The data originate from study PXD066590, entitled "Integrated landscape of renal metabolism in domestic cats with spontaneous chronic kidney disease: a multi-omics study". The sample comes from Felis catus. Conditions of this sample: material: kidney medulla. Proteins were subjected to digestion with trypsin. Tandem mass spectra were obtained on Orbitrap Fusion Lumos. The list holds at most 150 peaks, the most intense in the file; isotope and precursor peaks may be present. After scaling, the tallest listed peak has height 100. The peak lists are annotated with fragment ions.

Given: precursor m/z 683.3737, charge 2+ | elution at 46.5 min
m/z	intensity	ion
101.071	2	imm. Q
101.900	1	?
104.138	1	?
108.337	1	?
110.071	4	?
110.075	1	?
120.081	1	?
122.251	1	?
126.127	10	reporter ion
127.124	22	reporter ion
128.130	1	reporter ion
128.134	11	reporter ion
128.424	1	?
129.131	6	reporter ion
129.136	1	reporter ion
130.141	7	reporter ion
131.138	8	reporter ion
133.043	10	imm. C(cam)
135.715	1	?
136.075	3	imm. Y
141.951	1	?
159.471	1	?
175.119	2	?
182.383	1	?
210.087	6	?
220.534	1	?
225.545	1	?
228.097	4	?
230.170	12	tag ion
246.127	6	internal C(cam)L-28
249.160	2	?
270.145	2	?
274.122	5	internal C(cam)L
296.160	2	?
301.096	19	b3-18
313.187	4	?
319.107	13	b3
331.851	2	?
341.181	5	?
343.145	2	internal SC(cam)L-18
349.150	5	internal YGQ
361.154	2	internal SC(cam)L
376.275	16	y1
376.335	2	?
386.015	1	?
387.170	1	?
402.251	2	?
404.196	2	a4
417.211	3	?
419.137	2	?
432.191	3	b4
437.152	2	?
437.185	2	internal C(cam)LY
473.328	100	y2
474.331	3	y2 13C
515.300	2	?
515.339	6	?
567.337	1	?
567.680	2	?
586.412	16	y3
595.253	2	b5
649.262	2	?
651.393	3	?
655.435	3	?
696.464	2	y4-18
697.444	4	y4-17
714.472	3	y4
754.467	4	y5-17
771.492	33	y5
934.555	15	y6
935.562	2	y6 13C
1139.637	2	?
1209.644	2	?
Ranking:
  ASC(cam)LYGQLPK(tmt) - confident
Molecular formula: C58[13C]4H101N14[15N]O17S
Precursor mass error: +0.2 ppm
Cleavages seen: 7 of 9
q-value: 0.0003
Protein match: glutathione transferase (GSTP1, A0ABI7Z468)
Protein's organism: Felis catus
Measured neutral mass: 1364.733 Da
Residues the ladder does not order: A1-C3